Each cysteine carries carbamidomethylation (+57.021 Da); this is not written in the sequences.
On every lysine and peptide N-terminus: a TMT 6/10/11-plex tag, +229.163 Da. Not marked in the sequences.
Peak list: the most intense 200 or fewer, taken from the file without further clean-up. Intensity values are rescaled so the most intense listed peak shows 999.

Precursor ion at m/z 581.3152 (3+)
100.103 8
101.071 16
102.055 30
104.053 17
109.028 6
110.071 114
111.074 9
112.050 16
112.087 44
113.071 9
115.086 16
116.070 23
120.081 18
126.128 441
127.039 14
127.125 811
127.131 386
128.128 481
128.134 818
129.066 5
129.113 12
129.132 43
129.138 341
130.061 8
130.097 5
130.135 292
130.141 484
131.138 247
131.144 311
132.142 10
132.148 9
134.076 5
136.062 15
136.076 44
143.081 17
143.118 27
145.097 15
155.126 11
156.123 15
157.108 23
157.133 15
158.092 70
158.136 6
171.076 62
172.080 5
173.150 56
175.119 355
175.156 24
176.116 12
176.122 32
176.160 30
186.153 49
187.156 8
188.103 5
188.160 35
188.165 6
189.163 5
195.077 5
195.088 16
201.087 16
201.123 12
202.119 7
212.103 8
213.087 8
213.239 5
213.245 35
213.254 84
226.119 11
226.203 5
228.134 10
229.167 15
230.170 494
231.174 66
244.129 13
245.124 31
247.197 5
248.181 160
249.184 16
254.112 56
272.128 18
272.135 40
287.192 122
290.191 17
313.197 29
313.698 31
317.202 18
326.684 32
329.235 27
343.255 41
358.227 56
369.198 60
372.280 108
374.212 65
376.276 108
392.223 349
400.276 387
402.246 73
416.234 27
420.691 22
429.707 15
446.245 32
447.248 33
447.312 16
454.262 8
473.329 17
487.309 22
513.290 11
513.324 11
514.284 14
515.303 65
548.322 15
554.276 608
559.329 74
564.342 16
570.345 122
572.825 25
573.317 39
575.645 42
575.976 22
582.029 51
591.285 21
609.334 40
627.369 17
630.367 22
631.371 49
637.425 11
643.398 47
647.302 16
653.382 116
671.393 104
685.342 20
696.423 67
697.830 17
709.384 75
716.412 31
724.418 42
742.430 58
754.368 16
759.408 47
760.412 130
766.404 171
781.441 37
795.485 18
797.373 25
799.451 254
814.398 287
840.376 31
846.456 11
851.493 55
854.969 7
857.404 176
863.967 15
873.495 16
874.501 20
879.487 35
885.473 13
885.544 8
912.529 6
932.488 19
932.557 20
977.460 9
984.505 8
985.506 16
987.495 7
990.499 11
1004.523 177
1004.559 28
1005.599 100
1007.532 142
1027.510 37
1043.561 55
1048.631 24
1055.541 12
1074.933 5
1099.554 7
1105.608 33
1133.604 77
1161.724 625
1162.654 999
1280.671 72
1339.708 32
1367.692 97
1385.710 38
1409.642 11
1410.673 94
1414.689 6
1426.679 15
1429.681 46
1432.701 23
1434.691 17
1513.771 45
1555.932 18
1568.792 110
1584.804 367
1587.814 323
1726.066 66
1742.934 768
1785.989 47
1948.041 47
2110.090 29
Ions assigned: [(175.119, "y1+ +R"), (609.334, "y5+"), (548.322, "y7++ +KE"), (358.227, "b1+ +Q"), (647.302, "b3+ +CE"), (1004.559, "b4+ +K"), (1133.604, "b5+ +E"), (1280.671, "b6+ +F"), (1367.692, "b7+ +S"), (157.108, "y1-H2O+"), (158.092, "y1-NH3+"), (245.124, "y2-NH3+"), (1105.608, "a5+"), (1339.708, "a7+"), (575.645, "parent-NH3+++"), (101.071, "imm(Q)"), (102.055, "imm(E)"), (112.087, "imm(R-NH3)"), (120.081, "imm(F)"), (129.113, "imm(R)"), (230.170, "cleaved tag"), (126.128, "reporter ion"), (127.125, "reporter ion"), (127.131, "reporter ion"), (128.128, "reporter ion"), (128.134, "reporter ion"), (129.132, "reporter ion"), (129.138, "reporter ion"), (130.135, "reporter ion"), (130.141, "reporter ion"), (131.138, "reporter ion"), (131.144, "reporter ion"), (132.142, "reporter ion M+1"), (132.148, "reporter ion M+1"), (176.122, "y1+ M+1"), (231.174, "cleaved tag M+1"), (575.976, "parent-NH3+++ M+1")]
Best hit: QCEKEFSISR 0.90
Mods: only the fixed ones; Elemental formula: C69[13C]8H126N18[15N]2O23S; Monoisotopic mass: 1740.9234 Da; Mass error: +0.2 ppm; From protein: RUN and FYVE domain-containing protein 1 (RUFY1, Q96T51); Protein positions: 650-659; Protein's organism: Homo sapiens; Measured neutral mass: 1740.924 Da; Residues the ladder does not order: C2-E3, I8-S9

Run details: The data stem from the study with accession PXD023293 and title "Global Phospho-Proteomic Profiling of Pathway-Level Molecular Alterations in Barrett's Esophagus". The biological source of the sample is Homo sapiens. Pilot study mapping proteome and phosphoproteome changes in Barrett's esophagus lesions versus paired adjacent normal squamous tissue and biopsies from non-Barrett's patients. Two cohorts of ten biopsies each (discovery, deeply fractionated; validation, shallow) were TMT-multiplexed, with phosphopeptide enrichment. Sample conditions: material: esophageal biopsy; multiplexed: Barrett's esophagus, paired adjacent normal and non-Barrett's control biopsies. The digestion used trypsin. Instrument = Q Exactive HF-X. Multiply charged fragments may be listed at their singly charged m/z, since the data were charge-deconvoluted.